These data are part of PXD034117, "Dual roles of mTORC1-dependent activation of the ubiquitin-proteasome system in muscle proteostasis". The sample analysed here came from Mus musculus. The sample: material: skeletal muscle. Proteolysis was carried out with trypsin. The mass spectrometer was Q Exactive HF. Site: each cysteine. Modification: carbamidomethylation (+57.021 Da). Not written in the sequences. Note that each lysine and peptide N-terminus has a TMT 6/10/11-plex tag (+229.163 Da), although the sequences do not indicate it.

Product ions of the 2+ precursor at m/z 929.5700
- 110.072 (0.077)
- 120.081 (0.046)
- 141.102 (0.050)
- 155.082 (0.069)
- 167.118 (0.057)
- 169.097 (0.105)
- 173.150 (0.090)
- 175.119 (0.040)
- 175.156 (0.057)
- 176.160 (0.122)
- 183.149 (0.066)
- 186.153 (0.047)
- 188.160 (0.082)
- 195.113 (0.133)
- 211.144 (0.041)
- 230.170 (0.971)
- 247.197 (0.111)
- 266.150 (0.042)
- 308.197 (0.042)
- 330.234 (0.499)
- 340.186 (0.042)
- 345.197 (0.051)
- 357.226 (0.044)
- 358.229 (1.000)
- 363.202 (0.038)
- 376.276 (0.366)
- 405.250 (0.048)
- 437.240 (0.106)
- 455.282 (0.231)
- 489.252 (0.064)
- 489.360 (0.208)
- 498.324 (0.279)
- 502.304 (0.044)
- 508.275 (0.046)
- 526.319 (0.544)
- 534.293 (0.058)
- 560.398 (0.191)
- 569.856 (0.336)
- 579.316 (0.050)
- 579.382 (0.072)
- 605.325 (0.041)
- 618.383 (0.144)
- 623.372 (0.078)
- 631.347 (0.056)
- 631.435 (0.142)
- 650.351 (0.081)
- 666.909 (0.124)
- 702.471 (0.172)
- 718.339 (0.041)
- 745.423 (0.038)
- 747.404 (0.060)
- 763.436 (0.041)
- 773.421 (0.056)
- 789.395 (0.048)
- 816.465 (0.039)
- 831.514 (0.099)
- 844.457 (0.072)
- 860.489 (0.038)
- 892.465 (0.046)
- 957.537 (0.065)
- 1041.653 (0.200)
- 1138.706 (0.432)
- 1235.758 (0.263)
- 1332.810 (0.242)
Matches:
1) QPAPPPPLEAAALK [99%]
Monoisotopic mass: 1857.1130 Da | Intensity explained: 82% | Bond coverage: 12 of 13 | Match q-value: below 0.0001 | Protein match: Kinectin (Ktn1, Q61595) | Protein positions: 151-164 | Protein's organism: Mus musculus | Stretches of unproven order: P7-L8
Fragment ions:
ion	m/z
b1	358.229
intact tag	230.170
b3	526.319
a1	330.234
y9	1138.706
y1	376.276
y9++	569.856
a3	498.324
y10	1235.758
y11	1332.810
b2	455.282
y2	489.360
y8	1041.653
y3	560.398
y5	702.471
y10++	618.383
y4	631.435
internal PP	195.113
y11++	666.909
internal PPLE	437.240
internal PA	169.097
y6	831.514
b4	623.372
internal PL-CO	183.149
internal PPPLE	534.293
internal PP-CO	167.118
internal PPPPLE	631.347
internal PPLEAA	579.316
internal PA-CO	141.102
internal PPPL	405.250
internal PPLEA	508.275
internal PPPPL	502.304
internal PLE	340.186
internal PAP	266.150
internal PPL	308.197
internal PL	211.144
internal PAPP	363.202